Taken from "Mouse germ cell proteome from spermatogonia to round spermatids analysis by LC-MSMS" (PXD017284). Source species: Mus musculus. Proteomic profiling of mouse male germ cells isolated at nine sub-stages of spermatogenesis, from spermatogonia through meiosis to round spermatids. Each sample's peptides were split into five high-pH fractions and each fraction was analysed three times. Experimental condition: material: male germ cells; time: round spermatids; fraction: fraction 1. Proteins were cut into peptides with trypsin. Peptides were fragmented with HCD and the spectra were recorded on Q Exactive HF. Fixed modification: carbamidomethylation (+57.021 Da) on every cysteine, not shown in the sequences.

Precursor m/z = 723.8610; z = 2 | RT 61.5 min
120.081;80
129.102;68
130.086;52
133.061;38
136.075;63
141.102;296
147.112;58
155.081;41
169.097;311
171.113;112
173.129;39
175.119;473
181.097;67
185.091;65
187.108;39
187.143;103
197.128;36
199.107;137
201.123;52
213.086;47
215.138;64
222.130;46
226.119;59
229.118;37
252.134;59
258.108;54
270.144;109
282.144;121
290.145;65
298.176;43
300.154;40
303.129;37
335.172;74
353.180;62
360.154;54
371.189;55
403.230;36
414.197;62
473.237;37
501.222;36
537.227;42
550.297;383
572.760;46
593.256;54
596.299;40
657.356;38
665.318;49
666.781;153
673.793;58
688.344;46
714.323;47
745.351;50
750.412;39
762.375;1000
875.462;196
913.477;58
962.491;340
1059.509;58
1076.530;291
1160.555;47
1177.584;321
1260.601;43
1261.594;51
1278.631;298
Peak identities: 120.081 = immonium F, 141.102 = a2, 169.097 = b2, 171.113 = PT-CO internal, 173.129 = SL-CO internal, 175.119 = y1, 181.097 = PT-H2O internal, 185.091 = PD-CO internal, 199.107 = PT internal, 201.123 = SL internal, 213.086 = PD internal, 229.118 = ID internal, 252.134 = b3-H2O, 270.144 = b3, 282.144 = PTT-H2O internal, 290.145 = y2, 298.176 = SLP internal, 300.154 = PTT internal, 303.129 = TNS internal, 353.180 = b4-H2O, 360.154 = PDF internal, 371.189 = b4, 403.230 = y3, 414.197 = PTTN internal, 473.237 = y8-NH3++, 550.297 = y4, 665.318 = y5, 688.344 = y12++, 745.351 = y6-NH3, 762.375 = y6, 875.462 = y7, 962.491 = y8, 1059.509 = y9-NH3, 1076.530 = y9, 1160.555 = y10-NH3, 1177.584 = y10, 1261.594 = y11-NH3, 1278.631 = y11
Top hit: APTTNSLPDFIDR
Match confidence: near certain, 99%
Monoisotopic mass: 1445.7151 Da